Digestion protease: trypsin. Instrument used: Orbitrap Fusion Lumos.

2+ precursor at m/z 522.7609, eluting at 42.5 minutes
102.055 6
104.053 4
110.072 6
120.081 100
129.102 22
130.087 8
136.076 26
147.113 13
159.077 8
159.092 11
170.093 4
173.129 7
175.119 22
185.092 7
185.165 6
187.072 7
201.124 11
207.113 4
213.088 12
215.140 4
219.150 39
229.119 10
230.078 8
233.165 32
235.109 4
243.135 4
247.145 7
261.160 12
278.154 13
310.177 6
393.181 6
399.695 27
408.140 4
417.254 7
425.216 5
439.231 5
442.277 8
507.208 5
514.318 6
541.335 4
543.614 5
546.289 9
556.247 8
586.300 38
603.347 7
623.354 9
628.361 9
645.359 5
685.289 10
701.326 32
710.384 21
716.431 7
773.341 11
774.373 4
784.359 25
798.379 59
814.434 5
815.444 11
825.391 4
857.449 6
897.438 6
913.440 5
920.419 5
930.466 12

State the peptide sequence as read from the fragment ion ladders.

Precursor record: m/z 522.7609 | charge 2+ | neutral mass 1043.507 Da.

y ions read from the C-terminal end; the starting point is water plus a proton (19.018):
y1 147.113: +128.095 = K
y2 278.154: +131.041 = M
y3 393.181: +115.027 = maybe D
y4 556.247: +163.066 = Y
y5 685.289: +129.042 = E
y6 784.359: +99.070 = V
y7 897.438: +113.079 = L/I
From the last y ion to the whole peptide (MH+): 147.08 = F

These steps get as far as FLVEY[gap 115.027]MK, leaving the gaps open. Any L could be I.

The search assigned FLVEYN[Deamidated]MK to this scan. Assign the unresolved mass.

- N[Deamidated]: calculated 115.027, observed 115.027
Total: 1043.500 Da calculated, 1043.507 Da from the precursor.

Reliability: very strong, 99%
Peak identities:
imm. E	102.055
imm. M	104.053
imm. F	120.081
y1-18	129.102
y1-17	130.087
imm. Y	136.076
y1	147.113
a2	233.165
b2	261.160
y2	278.154
y3	393.181
internal EYN[Deamidated]	408.140
internal VEYN[Deamidated]	507.208
y4	556.247
y5	685.289
y6	784.359
y7	897.438